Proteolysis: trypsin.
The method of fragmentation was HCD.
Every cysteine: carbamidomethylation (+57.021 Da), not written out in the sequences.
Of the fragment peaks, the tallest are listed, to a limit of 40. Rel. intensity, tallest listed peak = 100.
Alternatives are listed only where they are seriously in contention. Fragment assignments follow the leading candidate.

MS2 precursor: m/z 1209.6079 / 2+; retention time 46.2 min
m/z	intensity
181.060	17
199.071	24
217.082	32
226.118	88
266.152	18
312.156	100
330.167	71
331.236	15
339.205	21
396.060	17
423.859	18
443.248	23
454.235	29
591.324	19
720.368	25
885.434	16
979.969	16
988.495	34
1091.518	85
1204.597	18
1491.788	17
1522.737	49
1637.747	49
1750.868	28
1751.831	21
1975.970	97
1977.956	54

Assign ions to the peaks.
312.156 [b3-H2O+], 1975.970 [y17+], 226.118 [int PQ], 1091.518 [y9+], 330.167 [b3+], 1522.737 [y13+], 1637.747 [y14+], 988.495 [y17++], 217.082 [b2+], 1750.868 [y15+], 720.368 [y6+], 199.071 [b2-H2O+], 443.248 [b4+], 339.205 [int IPQ], 591.324 [y5+], 1204.597 [y10+], 979.969 [y17-NH3++], 331.236 [y3+]

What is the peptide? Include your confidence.
ESLIPQIDGNFIGQWEMEALK
Confidence: 0.99